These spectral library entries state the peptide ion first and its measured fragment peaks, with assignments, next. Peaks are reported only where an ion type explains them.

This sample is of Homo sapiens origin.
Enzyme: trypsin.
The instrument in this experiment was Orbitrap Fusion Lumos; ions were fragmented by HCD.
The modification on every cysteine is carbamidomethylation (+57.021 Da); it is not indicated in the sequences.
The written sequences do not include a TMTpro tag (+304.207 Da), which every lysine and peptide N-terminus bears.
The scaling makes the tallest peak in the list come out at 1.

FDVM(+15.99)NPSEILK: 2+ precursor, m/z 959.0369
305.214/0.13 <tag ion>
424.288/0.09 <a1>
451.320/0.51 <y1>
452.283/0.15 <b1>
564.404/0.26 <y2>
567.309/0.47 <b2>
638.383/0.18 <a3>
666.378/0.26 <b3>
677.487/0.15 <y3>
749.414/0.13 <b4-CH4SO>
806.531/0.07 <y4>
813.413/0.12 <b4>
863.457/0.31 <b5-CH4SO>
893.561/0.07 <y5>
927.036/1.00 <p-CH4SO++>
927.457/0.24 <b5>
950.526/0.05 <p-NH3++>
990.614/0.57 <y6>
1006.501/0.06 <b6-H2O>
1104.659/0.13 <y7>
1176.584/0.17 <b8-CH4SO>
1187.694/0.11 <y8-CH4SO>
1240.580/0.13 <b8>
1251.687/0.05 <y8>
1286.757/0.06 <y9-CH4SO>
1289.670/0.15 <b9-CH4SO>
1353.667/0.08 <b9>
1401.790/0.05 <y10-CH4SO>
1402.751/0.10 <b10-CH4SO>
1466.752/0.08 <b10>
How sure: almost certain

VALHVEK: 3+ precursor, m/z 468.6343
110.071/0.87 <H immonium>
209.139/0.08 <HV-CO internal>
237.134/0.05 <HV internal>
251.150/0.02 <LH internal>
305.214/0.06 <tag ion>
322.187/0.03 <ALH internal>
348.167/0.02 <HVE-H2O internal>
363.235/0.22 <b4++>
366.177/0.01 <HVE internal>
376.288/0.03 <a1>
404.283/0.19 <b1>
408.748/0.07 <y4++>
412.769/0.03 <b5++>
447.325/0.02 <a2>
451.320/0.21 <y1>
475.320/0.57 <b2>
477.290/0.03 <b6++>
560.409/0.09 <a3>
562.352/0.06 <y2-H2O>
580.362/0.47 <y2>
588.404/1.00 <b3>
679.431/0.31 <y3>
697.468/0.04 <a4>
725.463/0.08 <b4>
816.489/0.07 <y4>
824.530/0.02 <b5>
953.575/0.02 <b6>
How sure: almost certain

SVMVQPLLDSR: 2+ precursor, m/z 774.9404
158.092/0.03 <y1-NH3>
175.119/0.08 <y1>
245.124/0.04 <y2-NH3>
262.151/1.00 <y2>
305.214/0.05 <tag ion>
324.228/0.02 <PLL internal>
360.152/0.02 <y3-NH3>
377.178/0.05 <y3>
392.247/0.13 <b1>
439.255/0.05 <PLLD internal>
463.320/0.02 <a2>
473.305/0.02 <b2-H2O>
491.315/0.11 <b2>
622.356/0.22 <b3>
683.372/0.04 <y6-NH3>
693.429/0.04 <a4>
700.399/0.14 <y6>
721.424/0.21 <b4>
765.936/0.05 <p-H2O++>
811.431/0.03 <y7-NH3>
821.488/0.04 <a5>
828.458/0.07 <y7>
849.482/0.44 <b5>
927.525/0.08 <y8>
1058.567/0.14 <y9>
1059.618/0.04 <b7>
1157.634/0.11 <y10>
1172.705/0.03 <b8>
1287.730/0.16 <b9>
How sure: almost certain